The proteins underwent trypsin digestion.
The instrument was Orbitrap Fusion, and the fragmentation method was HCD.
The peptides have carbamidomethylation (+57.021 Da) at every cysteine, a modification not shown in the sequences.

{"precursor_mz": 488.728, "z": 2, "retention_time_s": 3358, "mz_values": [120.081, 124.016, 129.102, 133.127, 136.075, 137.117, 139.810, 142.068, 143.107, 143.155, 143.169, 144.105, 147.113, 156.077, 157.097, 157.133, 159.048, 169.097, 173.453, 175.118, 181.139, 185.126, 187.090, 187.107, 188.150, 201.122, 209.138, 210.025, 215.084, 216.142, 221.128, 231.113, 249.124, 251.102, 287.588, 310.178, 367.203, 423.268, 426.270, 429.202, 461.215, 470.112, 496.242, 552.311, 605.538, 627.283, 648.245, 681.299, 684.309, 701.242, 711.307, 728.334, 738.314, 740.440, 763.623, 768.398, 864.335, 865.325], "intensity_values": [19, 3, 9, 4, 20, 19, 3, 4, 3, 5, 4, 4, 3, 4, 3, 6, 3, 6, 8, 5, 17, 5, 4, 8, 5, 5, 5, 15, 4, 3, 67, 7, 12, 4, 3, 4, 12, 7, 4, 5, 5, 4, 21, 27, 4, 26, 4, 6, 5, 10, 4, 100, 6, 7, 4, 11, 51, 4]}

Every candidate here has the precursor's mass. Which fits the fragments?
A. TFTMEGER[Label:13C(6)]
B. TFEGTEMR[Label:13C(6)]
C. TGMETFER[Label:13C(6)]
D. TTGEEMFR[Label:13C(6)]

Answer: A, TFTMEGER[Label:13C(6)]. The b and y ions that match come to 7 for A, 3 for B, 2 for C and 1 for D.

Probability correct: 0.99
Labelled peaks:
y1	181.139
y2	310.178
y3	367.203
y4	496.242
y5	627.283
y6	728.334
b2	249.124
y6-NH3	711.307
y7-H2O++	429.202
b2-H2O	231.113
a2	221.128
immonium F	120.081